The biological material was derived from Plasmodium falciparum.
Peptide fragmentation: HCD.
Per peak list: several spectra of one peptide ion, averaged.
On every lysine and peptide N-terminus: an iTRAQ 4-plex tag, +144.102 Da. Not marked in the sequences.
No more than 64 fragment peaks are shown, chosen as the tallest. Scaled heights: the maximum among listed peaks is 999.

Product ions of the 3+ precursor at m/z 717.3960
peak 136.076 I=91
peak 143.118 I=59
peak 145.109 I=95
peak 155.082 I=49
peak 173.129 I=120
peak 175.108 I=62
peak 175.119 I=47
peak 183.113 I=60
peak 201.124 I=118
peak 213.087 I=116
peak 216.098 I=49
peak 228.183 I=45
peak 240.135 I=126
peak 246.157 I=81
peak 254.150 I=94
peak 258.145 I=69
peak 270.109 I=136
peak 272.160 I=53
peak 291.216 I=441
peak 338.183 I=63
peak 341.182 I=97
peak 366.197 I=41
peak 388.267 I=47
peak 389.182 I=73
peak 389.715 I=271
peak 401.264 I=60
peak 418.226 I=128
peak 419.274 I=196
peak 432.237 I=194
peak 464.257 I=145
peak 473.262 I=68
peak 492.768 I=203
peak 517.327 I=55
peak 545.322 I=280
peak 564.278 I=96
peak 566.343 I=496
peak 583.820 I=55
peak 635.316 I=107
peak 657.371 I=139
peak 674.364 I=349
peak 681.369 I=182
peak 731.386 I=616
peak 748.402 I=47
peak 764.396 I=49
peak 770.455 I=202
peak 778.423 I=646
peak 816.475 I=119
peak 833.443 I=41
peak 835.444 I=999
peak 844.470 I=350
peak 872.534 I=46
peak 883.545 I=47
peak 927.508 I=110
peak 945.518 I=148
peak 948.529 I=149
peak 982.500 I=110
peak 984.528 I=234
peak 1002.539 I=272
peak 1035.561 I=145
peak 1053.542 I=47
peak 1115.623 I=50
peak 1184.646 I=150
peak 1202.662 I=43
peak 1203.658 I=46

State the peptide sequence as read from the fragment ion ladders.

Precursor m/z 717.3960 at 3+ works out to 2149.166 Da neutral mass.

y ions: C-terminus first, starting mass water plus a proton (19.018):
y1 291.216: +272.198 = K(+144.10)
y2 419.274: +128.058 = Q
y3 566.343: +147.069 = F
y4 681.369: +115.026 = D
y5 778.423: +97.054 = P
y6 835.444: +57.021 = G
y7 948.529: +113.085 = L/I
y8 1035.561: +87.032 = S
Last y -> MH+ (whole peptide): 1114.61 = a stretch that the mass alone does not identify

b fragments, read from the N-terminus, starting with one proton (1.007):
b1 246.157: +245.150 = T with the terminal +144.10
b2 432.237: +186.080 = W
b3 545.322: +113.085 = L/I
b4 674.364: +129.042 = E
b5 731.386: +57.022 = G
b6 844.470: +113.084 = L/I
b7 945.518: +101.048 = T
b8 1002.539: +57.021 = G
b9 1115.623: +113.084 = L/I
b10 1202.662: +87.039 = S

So the match is TWIEGLTGLSIGPDFQK, and its mass works out to 2149.166 Da. Note that the steps do not separate L from I.

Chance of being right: 99%
Peak labels: 145.109 -> intact tag, 155.082 -> internal GP, 173.129 -> internal LS-CO, 183.113 -> internal LS-H2O, 201.124 -> internal LS, 213.087 -> internal PD, 240.135 -> internal GLS-H2O, 246.157 -> b1, 254.150 -> internal GLT-H2O, 258.145 -> internal GLS, 270.109 -> internal GPD, 272.160 -> internal GLT, 291.216 -> y1, 389.715 -> y5++, 401.264 -> y2-H2O, 418.226 -> y6++, 419.274 -> y2, 432.237 -> b2, 517.327 -> a3, 545.322 -> b3, 566.343 -> y3, 674.364 -> b4, 681.369 -> y4, 731.386 -> b5, 778.423 -> y5, 816.475 -> a6, 835.444 -> y6, 844.470 -> b6, 927.508 -> b7-H2O, 945.518 -> b7, 948.529 -> y7, 984.528 -> b8-H2O, 1002.539 -> b8, 1035.561 -> y8, 1115.623 -> b9, 1184.646 -> b10-H2O, 1202.662 -> b10, 1203.658 -> b10 13C